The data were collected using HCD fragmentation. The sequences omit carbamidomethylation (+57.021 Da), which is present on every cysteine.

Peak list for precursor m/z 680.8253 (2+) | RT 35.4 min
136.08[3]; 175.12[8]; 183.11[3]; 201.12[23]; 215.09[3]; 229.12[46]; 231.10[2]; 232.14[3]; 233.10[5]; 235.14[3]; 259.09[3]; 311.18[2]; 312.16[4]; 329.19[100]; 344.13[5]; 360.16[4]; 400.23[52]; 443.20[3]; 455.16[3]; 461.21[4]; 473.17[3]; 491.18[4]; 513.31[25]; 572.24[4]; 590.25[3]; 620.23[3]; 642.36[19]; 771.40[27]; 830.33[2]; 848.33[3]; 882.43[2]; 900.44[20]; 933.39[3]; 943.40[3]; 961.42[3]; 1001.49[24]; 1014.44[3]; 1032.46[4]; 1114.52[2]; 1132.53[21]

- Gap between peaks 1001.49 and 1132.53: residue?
  Observed 131.04, residue mass 131.04, matched to methionine (M).

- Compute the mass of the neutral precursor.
  1359.636 Da = 2 × (m/z − 1.00728).

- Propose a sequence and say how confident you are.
  VEMTEEELAPGR (firm)

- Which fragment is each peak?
  175.12  y1
232.14  y2
329.19  y3
400.23  y4
513.31  y5
642.36  y6
771.40  y7
900.44  y8
1001.49  y9
1132.53  y10
229.12  b2
360.16  b3
461.21  b4
590.25  b5
848.33  b7
961.42  b8
1032.46  b9
311.18  y3-H2O
312.16  y3-NH3
882.43  y8-H2O
1114.52  y10-H2O
443.20  b4-H2O
572.24  b5-H2O
943.40  b8-H2O
1014.44  b9-H2O
201.12  a2
215.09  internal-MT-H2O
231.10  internal-TE
233.10  internal-MT
259.09  internal-EE
491.18  internal-EMTE

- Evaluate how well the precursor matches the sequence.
  Against the calculated m/z of 680.8243, the error is +1.5 ppm.